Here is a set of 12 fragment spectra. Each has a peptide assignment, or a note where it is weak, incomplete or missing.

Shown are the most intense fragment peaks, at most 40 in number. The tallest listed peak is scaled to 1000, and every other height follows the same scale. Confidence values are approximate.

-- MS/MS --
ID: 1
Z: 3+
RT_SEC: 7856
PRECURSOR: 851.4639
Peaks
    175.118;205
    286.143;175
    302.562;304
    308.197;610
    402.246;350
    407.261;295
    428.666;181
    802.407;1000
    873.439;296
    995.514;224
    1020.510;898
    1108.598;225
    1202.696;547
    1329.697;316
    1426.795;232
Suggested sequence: VADVSQQIATLPPLVFAGEVDNLR
Confidence: 90%
Calculated monoisotopic mass: 2551.3646 Da | Precursor error: +2.1 ppm | Bond coverage: 8 of 23
Peak assignments: 175.118 (y1) | 286.143 (b3) | 308.197 (int(LPP)) | 402.246 (y3) | 802.407 (y7) | 873.439 (y8) | 995.514 (b10-H2O) | 1020.510 (y9) | 1108.598 (b11-H2O) | 1329.697 (y12) | 1426.795 (y13)

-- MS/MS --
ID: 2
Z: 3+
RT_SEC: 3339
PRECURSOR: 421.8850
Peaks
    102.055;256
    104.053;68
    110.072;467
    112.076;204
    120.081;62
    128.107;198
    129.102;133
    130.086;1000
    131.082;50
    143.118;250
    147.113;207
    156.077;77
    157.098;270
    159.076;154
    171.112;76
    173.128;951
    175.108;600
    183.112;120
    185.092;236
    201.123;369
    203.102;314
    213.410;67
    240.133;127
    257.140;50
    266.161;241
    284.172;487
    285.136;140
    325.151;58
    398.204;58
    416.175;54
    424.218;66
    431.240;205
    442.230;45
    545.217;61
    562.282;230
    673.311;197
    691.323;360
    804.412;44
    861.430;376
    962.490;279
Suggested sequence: TTVTGIEMFHK
Confidence: 99%
Calculated monoisotopic mass: 1262.6329 Da | Precursor error: +0.2 ppm | Bond coverage: 9 of 10
Peak assignments: 102.055 (imm E) | 104.053 (imm M) | 110.072 (imm H) | 120.081 (imm F) | 129.102 (y1-H2O) | 130.086 (y1-NH3) | 131.082 (int(TG-CO)) | 143.118 (int(GI-CO)) | 147.113 (y1) | 159.076 (int(TG)) | 171.112 (int(GI)) | 173.128 (int(TV-CO)) | 175.108 (a2) | 183.112 (int(TV-H2O)) | 185.092 (b2-H2O) | 201.123 (int(TV)) | 203.102 (b2) | 257.140 (int(FH-CO)) | 266.161 (y2-H2O) | 284.172 (y2) | 285.136 (int(FH)) | 416.175 (int(MFH)) | 431.240 (y3) | 442.230 (b5-H2O) | 545.217 (int(EMFH)) | 562.282 (y4) | 673.311 (y5-H2O) | 691.323 (y5) | 804.412 (y6) | 861.430 (y7) | 962.490 (y8)

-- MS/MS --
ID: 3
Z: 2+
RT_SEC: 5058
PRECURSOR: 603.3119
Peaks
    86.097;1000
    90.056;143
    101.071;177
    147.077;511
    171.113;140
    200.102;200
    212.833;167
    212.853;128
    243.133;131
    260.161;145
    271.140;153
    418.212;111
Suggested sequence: LESAQFAAQLGA
Confidence: 90%
Calculated monoisotopic mass: 1204.6088 Da | Precursor error: +0.4 ppm | Bond coverage: 4 of 11
Peak assignments: 86.097 (imm L/I) | 90.056 (y1) | 101.071 (imm Q) | 147.077 (y2) | 171.113 (int(LG)) | 200.102 (int(AQ)) | 243.133 (b2) | 260.161 (y3) | 271.140 (int(AAQ))

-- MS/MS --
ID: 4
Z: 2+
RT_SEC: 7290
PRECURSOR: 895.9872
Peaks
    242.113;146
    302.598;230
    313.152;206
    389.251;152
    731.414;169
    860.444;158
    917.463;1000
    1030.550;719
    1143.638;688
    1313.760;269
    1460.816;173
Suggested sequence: SATAFGILLGEGIGDTIR
Confidence: 90%
Calculated monoisotopic mass: 1789.9574 Da | Precursor error: +1.4 ppm | Bond coverage: 8 of 17 | Source protein: Flavodoxin-dependent (E)-4-hydroxy-3-methylbut-2-enyl-diphosphate synthase (ispG, A0ACD4B218)
Peak assignments: 242.113 (b3-H2O) | 313.152 (b4-H2O) | 389.251 (y3) | 731.414 (y7) | 860.444 (y8) | 917.463 (y9) | 1030.550 (y10) | 1143.638 (y11) | 1313.760 (y13) | 1460.816 (y14)

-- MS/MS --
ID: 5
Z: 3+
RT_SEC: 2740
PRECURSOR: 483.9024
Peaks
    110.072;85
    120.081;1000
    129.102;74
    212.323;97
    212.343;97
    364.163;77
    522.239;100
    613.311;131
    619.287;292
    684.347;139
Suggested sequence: AYHVAAAFPSAC[+57.0215]GK
Confidence: 90%
Calculated monoisotopic mass: 1448.6871 Da | Precursor error: -1.2 ppm | Bond coverage: 5 of 13
Peak assignments: 110.072 (imm H) | 120.081 (imm F) | 129.102 (y1-H2O) | 364.163 (y3) | 522.239 (y5) | 613.311 (b6) | 619.287 (y6) | 684.347 (b7)

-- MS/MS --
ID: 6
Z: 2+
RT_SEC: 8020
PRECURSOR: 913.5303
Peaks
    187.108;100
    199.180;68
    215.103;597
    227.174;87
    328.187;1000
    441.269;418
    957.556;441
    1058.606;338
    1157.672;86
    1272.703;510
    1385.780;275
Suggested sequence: DVLLIDVTPLSLGIETK
Confidence: 90%
Calculated monoisotopic mass: 1825.0448 Da | Precursor error: +0.7 ppm | Bond coverage: 7 of 16
Peak assignments: 187.108 (a2) | 199.180 (int(LL-CO)) | 215.103 (b2) | 227.174 (int(LL)) | 328.187 (b3) | 441.269 (b4) | 957.556 (y9) | 1058.606 (y10) | 1157.672 (y11) | 1272.703 (y12) | 1385.780 (y13)

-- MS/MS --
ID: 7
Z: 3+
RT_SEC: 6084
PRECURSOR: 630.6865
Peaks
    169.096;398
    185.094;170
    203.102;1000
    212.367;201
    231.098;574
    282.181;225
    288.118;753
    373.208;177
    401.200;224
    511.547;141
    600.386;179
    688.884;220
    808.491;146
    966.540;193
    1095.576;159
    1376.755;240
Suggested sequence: TEGIIPAIESAHALAGALR
Confidence: 90%
Calculated monoisotopic mass: 1889.0371 Da | Precursor error: +0.3 ppm | Bond coverage: 8 of 18
Peak assignments: 169.096 (int(PA)) | 203.102 (a2) | 231.098 (b2) | 282.181 (int(IPA)) | 288.118 (b3) | 373.208 (a4) | 401.200 (b4) | 600.386 (y6) | 688.884 (y14++) | 808.491 (y8) | 966.540 (y10) | 1095.576 (y11) | 1376.755 (y14)

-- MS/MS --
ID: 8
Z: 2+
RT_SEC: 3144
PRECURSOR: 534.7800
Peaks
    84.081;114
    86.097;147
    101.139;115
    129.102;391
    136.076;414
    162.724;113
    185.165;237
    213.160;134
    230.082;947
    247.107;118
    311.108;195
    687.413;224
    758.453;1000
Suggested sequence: YM[+15.9949]ASAVAALR
Confidence: 60%
Peak assignments: 86.097 (imm L/I) | 136.076 (imm Y) | 247.107 (b2-CH4SO) | 311.108 (b2) | 687.413 (y7) | 758.453 (y8)

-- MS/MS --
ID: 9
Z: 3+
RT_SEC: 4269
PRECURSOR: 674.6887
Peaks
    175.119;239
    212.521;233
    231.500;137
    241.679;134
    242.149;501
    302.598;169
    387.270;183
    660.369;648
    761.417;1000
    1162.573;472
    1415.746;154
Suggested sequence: LQVEHPVTEEVTGTDLVR
Confidence: 90%
Calculated monoisotopic mass: 2021.0429 Da | Precursor error: +0.7 ppm | Bond coverage: 7 of 17
Peak assignments: 175.119 (y1) | 242.149 (b2) | 387.270 (y3) | 660.369 (y6) | 761.417 (y7) | 1162.573 (b10) | 1415.746 (y13)

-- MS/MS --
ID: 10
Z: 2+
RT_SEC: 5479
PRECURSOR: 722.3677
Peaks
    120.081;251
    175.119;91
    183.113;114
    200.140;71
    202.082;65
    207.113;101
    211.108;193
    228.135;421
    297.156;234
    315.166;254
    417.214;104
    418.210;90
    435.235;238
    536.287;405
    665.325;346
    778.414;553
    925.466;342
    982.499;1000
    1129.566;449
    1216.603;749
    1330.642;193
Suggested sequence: INSFGFIETPYR
Confidence: 99%
Calculated monoisotopic mass: 1442.7194 Da | Precursor error: +1.0 ppm | Bond coverage: 10 of 11
Peak assignments: 120.081 (imm F) | 175.119 (y1) | 200.140 (a2) | 202.082 (int(NS)) | 211.108 (b2-NH3) | 228.135 (b2) | 297.156 (b3-H2O) | 315.166 (b3) | 418.210 (y3-NH3) | 435.235 (y3) | 536.287 (y4) | 665.325 (y5) | 778.414 (y6) | 925.466 (y7) | 982.499 (y8) | 1129.566 (y9) | 1216.603 (y10) | 1330.642 (y11)

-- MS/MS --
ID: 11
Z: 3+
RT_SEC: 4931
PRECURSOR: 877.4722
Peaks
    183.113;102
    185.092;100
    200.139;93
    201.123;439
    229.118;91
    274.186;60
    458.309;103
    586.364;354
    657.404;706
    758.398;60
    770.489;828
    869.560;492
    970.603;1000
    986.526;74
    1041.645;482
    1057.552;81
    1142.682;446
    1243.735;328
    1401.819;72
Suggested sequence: EVAKKTDDVAGDGTTTATVLAQALVR
Confidence: 99%
Calculated monoisotopic mass: 2629.3923 Da | Precursor error: +0.9 ppm | Bond coverage: 14 of 25
Peak assignments: 200.139 (int(AK)) | 201.123 (a2) | 229.118 (b2) | 274.186 (y2) | 458.309 (y4) | 586.364 (y5) | 657.404 (b6) | 770.489 (y7) | 869.560 (y8) | 970.603 (y9) | 986.526 (b9) | 1041.645 (y10) | 1057.552 (b10) | 1142.682 (y11) | 1243.735 (y12) | 1401.819 (y14)

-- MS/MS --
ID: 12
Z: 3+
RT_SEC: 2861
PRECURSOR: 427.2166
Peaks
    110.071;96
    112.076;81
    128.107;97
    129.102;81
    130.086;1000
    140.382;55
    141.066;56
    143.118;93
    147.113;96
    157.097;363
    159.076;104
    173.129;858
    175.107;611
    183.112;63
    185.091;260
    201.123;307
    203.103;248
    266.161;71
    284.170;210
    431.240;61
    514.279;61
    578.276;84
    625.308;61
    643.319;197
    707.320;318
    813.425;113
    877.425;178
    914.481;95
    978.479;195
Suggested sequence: TTVTGIEM[+15.9949]FHK
Confidence: 99%
Calculated monoisotopic mass: 1278.6278 Da | Precursor error: +0.1 ppm | Bond coverage: 8 of 10
Peak assignments: 110.071 (imm H) | 129.102 (y1-H2O) | 130.086 (y1-NH3) | 141.066 (int(TG-H2O)) | 147.113 (y1) | 159.076 (int(TG)) | 173.129 (int(TV-CO)) | 175.107 (a2) | 183.112 (int(TV-H2O)) | 185.091 (b2-H2O) | 201.123 (int(TV)) | 203.103 (b2) | 266.161 (y2-H2O) | 284.170 (y2) | 431.240 (y3) | 514.279 (y4-CH4SO) | 578.276 (y4) | 643.319 (y5-CH4SO) | 707.320 (y5) | 813.425 (y7-CH4SO) | 877.425 (y7) | 978.479 (y8)

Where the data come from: Origin (species): Microbacterium sp. Protein digestion was performed with trypsin. Recorded on Q Exactive HF.